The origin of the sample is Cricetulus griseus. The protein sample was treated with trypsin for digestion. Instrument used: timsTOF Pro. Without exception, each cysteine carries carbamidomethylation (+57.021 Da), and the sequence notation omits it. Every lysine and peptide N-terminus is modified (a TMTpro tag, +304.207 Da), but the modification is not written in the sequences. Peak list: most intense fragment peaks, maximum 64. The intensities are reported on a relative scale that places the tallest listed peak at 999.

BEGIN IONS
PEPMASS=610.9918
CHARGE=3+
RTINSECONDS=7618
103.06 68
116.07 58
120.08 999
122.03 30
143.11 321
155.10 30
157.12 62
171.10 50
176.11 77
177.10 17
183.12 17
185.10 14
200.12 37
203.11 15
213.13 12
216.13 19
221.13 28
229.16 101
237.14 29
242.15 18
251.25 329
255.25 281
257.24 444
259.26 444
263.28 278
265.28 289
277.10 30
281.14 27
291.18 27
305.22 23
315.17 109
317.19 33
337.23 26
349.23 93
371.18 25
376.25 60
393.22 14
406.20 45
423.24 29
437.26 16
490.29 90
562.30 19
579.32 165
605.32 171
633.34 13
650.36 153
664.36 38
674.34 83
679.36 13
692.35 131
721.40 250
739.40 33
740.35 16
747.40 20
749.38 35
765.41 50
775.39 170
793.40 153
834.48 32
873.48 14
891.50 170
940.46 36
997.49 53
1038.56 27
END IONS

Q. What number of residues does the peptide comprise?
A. The peptide is 15 residues long.

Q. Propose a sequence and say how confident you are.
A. ANDSTFGLAAGVFTR - 99%

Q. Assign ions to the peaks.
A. 120.08 [imm F] | 203.11 [y3-H2O²⁺] | 242.15 [GLA internal] | 305.22 [whole tag] | 376.25 [b1] | 406.20 [y3-NH3] | 423.24 [y3] | 490.29 [b2] | 562.30 [y5-NH3] | 579.32 [y5] | 605.32 [b3] | 650.36 [y6] | 664.36 [a4] | 674.34 [b4-H2O] | 692.35 [b4] | 721.40 [y7] | 765.41 [a5] | 775.39 [b5-H2O] | 793.40 [b5] | 834.48 [y8] | 891.50 [y9] | 940.46 [b6] | 997.49 [b7] | 1038.56 [y10]

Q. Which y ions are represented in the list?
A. y3, y5, y6, y7, y8, y9 and y10.

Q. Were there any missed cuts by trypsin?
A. No site was missed.

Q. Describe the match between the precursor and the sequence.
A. Theoretical m/z 610.9938; mass error -3.3 ppm.

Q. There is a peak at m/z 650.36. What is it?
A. The peak at m/z 650.36 comes from y6, that is, the last 6 residues (AGVFTR), charge 1+.